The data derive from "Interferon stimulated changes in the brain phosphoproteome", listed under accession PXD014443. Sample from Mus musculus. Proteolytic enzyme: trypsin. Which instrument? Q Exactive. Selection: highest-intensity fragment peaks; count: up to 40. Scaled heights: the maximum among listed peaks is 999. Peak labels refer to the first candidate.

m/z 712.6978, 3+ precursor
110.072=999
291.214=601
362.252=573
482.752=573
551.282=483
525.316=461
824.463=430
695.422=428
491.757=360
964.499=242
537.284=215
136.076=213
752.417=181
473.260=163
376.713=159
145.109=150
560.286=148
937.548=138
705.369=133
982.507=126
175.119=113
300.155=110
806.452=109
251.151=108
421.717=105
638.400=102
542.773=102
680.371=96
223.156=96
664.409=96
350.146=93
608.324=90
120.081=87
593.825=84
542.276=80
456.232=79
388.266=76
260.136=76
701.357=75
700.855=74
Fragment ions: 291.214: y1 | 362.252: y2 | 525.316: y3 | 638.400: y4 | 695.422: y5 | 824.463: y6 | 937.548: y7 | 260.136: b1 | 473.260: b3 | 806.452: y6-H2O | 456.232: b3-NH3 | 752.417: b6-H3PO4 | 376.713: b6-H3PO4²⁺ | 964.499: b8-H3PO4 | 482.752: b8-H3PO4²⁺ | 551.282: b9-H3PO4²⁺ | 700.855: b12-H3PO4²⁺ | 223.156: internal HL-CO | 251.151: internal HL | 300.155: internal LEG | 350.146: internal PDH | 110.072: imm H | 136.076: imm Y | 145.109: cleaved tag | 701.357: b12-H3PO4²⁺ iso1
Suggested sequence: (itraq4)-DGRPLS(ph)PDHLEGLYAK(itraq4)
Confidence in the match: very high, 99%
Mods: an iTRAQ 4-plex tag on the N-terminus, phosphorylation on S6 and an iTRAQ 4-plex tag on K16 | Molecular formula: C86[13C]6H147N24[15N]2O30P | Monoisotopic mass: 2135.0656 Da | Precursor mass error: +2.8 ppm | Matched intensity: 78% | Bond coverage: 9 of 15 | Protein's organism: Mus musculus | Order taken from the database: G2-R3, P4-H9